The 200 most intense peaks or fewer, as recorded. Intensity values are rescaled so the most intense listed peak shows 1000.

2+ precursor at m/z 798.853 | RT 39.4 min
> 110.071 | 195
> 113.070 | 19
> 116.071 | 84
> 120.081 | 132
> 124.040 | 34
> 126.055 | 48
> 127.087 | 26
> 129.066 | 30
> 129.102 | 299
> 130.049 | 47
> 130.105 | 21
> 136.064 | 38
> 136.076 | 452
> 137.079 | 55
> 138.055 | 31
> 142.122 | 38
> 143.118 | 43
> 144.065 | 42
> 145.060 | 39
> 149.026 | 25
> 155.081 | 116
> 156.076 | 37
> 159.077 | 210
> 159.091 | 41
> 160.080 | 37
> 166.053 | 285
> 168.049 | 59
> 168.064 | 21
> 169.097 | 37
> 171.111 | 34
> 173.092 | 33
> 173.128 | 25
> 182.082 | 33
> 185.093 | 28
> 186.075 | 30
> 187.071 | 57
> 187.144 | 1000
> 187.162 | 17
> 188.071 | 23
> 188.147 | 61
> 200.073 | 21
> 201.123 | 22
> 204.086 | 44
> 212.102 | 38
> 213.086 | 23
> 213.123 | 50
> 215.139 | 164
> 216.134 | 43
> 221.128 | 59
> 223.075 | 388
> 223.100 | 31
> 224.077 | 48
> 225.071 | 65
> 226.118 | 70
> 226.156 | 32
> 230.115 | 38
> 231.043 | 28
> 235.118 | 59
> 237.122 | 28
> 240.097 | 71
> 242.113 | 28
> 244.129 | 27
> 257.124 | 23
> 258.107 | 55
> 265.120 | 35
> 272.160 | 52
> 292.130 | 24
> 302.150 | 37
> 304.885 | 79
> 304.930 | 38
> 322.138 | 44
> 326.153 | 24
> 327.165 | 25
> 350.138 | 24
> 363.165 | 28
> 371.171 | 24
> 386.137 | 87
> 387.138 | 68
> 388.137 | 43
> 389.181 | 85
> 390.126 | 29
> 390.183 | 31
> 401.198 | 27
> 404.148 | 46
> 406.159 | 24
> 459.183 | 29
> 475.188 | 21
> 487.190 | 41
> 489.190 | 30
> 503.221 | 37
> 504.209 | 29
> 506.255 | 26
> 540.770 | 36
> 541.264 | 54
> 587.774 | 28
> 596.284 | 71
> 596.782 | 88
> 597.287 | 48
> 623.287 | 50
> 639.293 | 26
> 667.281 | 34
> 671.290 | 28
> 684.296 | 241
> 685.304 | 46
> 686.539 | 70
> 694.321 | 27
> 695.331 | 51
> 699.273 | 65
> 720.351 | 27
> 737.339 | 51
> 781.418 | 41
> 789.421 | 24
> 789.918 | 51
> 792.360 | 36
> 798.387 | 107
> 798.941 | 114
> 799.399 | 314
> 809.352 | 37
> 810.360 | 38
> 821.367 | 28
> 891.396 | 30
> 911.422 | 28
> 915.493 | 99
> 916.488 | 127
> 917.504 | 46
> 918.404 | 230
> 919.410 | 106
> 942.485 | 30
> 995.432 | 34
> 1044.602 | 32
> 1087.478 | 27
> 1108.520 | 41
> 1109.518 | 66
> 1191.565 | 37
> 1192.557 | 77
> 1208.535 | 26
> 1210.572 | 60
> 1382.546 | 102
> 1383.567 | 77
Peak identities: [(182.082, "y1 +Y"), (459.183, "y3 +YN"), (684.296, "y5 +PQ"), (821.367, "y6 +H"), (918.404, "y7 +P"), (1382.546, "y11"), (215.139, "b2 +TI"), (272.160, "b3 +G"), (401.198, "b4 +E"), (667.281, "y5-NH3"), (187.144, "a2"), (503.221, "internal PQYN"), (623.287, "internal PHPQY"), (737.339, "internal PHPQYN"), (110.071, "immonium H"), (136.076, "immonium Y"), (137.079, "immonium Y isotope"), (188.147, "a2 isotope"), (685.304, "y5 isotope"), (919.410, "y7 isotope")]
Suggested sequence: TIGEYDPHPQYNY
Posterior probability: 0.98
Elemental formula: C73H97N17O24
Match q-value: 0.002
Protein's organism: Hermetia illucens
Observed mass: 1595.691 Da
Likely interfering peptide: PGFSPAHDQGLTYGM(ox)/2 at m/z 797.36, with b2 155.081, y1 166.053, y2 223.075, b3 302.150, y3 386.137, b4 389.181, b8 809.352

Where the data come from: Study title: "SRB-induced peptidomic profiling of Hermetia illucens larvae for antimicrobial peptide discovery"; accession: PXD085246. The origin of the sample is Hermetia illucens. Sample conditions: material: whole larvae; time: fifth-instar larvae, 24 h after challenge; treatment: untreated control; extract: 8 M urea lysate, ultrafiltration filtrate (peptides). Note that the peptides were measured with no protease digestion. Fragmentation: HCD; instrument: Q Exactive HF-X.